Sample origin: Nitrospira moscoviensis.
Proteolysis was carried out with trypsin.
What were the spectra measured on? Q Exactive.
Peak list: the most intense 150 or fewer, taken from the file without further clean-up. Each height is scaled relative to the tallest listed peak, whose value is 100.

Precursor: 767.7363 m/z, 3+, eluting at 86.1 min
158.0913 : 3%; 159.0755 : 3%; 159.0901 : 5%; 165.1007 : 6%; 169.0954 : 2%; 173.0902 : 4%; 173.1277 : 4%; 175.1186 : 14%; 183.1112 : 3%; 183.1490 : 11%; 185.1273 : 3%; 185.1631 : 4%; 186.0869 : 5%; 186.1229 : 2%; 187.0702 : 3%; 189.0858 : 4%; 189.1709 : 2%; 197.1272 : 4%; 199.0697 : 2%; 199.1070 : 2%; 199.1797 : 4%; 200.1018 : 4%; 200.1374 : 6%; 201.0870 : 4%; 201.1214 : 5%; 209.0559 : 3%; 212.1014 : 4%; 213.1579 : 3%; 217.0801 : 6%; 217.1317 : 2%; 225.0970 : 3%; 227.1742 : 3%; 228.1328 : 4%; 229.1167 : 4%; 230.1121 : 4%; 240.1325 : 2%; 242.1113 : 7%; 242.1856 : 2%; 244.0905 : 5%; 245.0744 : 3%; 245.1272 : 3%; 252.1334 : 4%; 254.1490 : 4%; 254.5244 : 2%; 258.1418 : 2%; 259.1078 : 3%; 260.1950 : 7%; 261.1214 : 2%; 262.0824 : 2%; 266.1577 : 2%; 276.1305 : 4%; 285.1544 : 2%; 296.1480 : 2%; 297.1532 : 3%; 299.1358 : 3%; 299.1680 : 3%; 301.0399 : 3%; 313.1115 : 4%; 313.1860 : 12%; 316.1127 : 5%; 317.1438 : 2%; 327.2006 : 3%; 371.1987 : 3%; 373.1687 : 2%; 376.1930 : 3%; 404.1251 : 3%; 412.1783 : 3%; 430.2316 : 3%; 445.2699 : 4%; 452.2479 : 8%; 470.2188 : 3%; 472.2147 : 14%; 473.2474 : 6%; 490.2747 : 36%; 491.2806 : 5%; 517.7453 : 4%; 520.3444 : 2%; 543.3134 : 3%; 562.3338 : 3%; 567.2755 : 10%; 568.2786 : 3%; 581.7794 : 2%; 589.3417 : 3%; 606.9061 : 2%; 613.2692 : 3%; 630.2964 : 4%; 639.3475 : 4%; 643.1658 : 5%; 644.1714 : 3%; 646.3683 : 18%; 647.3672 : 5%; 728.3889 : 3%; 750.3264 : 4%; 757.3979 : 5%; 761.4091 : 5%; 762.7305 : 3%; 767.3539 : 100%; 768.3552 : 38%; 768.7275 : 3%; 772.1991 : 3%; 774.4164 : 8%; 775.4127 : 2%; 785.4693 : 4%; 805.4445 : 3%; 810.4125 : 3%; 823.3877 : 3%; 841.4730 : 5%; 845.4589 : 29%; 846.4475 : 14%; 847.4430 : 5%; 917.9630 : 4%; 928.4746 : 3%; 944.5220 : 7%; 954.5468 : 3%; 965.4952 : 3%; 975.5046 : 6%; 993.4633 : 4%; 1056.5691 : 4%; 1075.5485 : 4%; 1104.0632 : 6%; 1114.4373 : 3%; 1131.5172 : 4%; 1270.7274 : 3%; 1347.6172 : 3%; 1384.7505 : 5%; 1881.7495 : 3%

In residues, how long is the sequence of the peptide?
Length: 21 residues.

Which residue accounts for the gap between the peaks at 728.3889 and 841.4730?
Here the gap is 113.0841, a match for leucine or isoleucine (L/I) with its residue mass of 113.0841.

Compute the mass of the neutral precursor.
2300.187 Da, found by subtracting 1.00728 from the m/z and multiplying the difference by 3.

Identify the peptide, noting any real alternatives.
1. LAQVSTQIIDQC(+57.02)VAQGVPFAR	0.99

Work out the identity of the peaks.
175.1186 y1, 490.2747 y4, 589.3417 y5, 646.3683 y6, 774.4164 y7, 845.4589 y8, 944.5220 y9, 185.1273 b2, 313.1860 b3, 728.3889 b7, 841.4730 b8, 954.5468 b9, 158.0913 y1-NH3, 376.1930 y3-NH3, 473.2474 y4-NH3, 757.3979 y7-NH3, 254.1490 internal-GVP, 285.1544 internal-QGV, 299.1358 internal-STQ-H2O, 299.1680 internal-AQV, 317.1438 internal-STQ, 491.2806 y4 M+1, 647.3672 y6 M+1, 775.4127 y7 M+1

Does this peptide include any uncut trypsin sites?
Count: 0.

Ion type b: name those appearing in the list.
b2, b3, b7, b8 and b9.